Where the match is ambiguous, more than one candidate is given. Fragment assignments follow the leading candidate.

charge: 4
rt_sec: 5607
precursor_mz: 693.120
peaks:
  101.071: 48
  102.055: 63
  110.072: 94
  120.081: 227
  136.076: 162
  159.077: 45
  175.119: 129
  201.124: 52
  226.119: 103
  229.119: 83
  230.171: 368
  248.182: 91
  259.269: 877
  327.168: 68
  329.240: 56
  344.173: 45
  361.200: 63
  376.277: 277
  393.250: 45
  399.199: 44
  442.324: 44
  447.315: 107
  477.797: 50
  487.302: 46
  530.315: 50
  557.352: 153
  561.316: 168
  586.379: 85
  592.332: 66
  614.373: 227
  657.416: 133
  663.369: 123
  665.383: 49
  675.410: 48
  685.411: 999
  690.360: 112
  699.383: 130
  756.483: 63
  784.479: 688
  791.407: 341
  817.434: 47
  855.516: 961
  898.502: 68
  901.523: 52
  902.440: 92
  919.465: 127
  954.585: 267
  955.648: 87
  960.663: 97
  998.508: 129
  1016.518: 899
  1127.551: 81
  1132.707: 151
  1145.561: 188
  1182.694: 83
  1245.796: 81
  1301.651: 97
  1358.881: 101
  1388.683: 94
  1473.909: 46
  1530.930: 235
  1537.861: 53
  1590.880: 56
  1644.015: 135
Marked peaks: 175.119 (y1 +R), 361.200 (y2 +W), 561.316 (y4 +TV), 690.360 (y5 +E), 791.407 (y6 +T), 919.465 (y7 +Q), 1016.518 (y8 +P), 1145.561 (y9 +E), 1301.651 (y11 +GV), 1388.683 (y12 +S), 329.240 (b1 +[TMT6plex]-V), 442.324 (b2 +L), 557.352 (b3 +D), 614.373 (b4 +G), 685.411 (b5 +A), 784.479 (b6 +V), 855.516 (b7 +A), 954.585 (b8 +V), 1182.694 (b10 +LD), 344.173 (y2-NH3), 902.440 (y7-NH3), 998.508 (y8-H2O), 1127.551 (y9-H2O), 586.379 (a4), 657.416 (a5), 756.483 (a6), 201.124 (int TV), 226.119 (int PQ), 229.119 (int LD), 327.168 (int PQT), 101.071 (imm. Q), 102.055 (imm. E), 230.171 (intact tag)
Peptide call: [TMT6plex]-VLDGAVAVLDAQSGVEPQTETVWR
Posterior probability: 99%
Elemental formula: C119[13C]4H198N31[15N]O40
Cleavages seen: 19 of 23
Observed mass: 2768.451 Da
Stretches of unproven order: L9-D10, A11-Q12, G14-V15, T21-V22

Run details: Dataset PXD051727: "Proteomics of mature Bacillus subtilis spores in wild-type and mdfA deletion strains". Sample: Bacillus subtilis PY79. Experimental condition: strain: PY79; material: mature spores; extract: high pH reversed-phase peptide fraction; fraction: 4. The sample was digested using trypsin. Spectra were acquired on Orbitrap Fusion.